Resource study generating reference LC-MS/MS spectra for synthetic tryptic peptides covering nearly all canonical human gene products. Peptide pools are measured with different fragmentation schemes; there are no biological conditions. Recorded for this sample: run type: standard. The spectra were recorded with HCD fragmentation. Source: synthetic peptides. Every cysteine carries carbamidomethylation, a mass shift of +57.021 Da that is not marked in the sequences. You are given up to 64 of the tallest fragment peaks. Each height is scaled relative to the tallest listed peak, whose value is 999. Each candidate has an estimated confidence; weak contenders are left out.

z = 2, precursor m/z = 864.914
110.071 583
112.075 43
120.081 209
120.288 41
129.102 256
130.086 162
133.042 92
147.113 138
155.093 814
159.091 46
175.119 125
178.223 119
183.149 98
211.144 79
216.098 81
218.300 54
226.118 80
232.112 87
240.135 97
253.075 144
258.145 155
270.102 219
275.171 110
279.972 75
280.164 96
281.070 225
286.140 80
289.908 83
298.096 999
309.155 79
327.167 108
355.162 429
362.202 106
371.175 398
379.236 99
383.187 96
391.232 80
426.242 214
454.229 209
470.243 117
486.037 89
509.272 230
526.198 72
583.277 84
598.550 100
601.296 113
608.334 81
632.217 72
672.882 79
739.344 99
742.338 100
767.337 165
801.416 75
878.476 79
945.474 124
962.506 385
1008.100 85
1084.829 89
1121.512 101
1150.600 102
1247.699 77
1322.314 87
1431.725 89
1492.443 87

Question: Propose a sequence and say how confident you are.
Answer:
1) HCPLCVPAGEVFSQK	99%

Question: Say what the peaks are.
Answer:
298.096 b2
110.071 immonium H
355.162 int(PAGE)
371.175 int(CPL)
962.506 y9
129.102 y1-18
509.272 y4
270.102 a2
454.229 int(PAGEV)
120.081 immonium F
767.337 b6
130.086 y1-17
258.145 y2-17
147.113 y1
945.474 y9-17
470.243 int(PLCV)
601.296 int(PAGEVF)
275.171 y2
362.202 y3
133.042 immonium C(cam)
1431.725 y13
608.334 y5
286.140 int(GEV)
226.118 int(PAG)

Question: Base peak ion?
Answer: m/z: 298.096 | Ion: b2 | Description: the first 2 residues (HC), charge 1+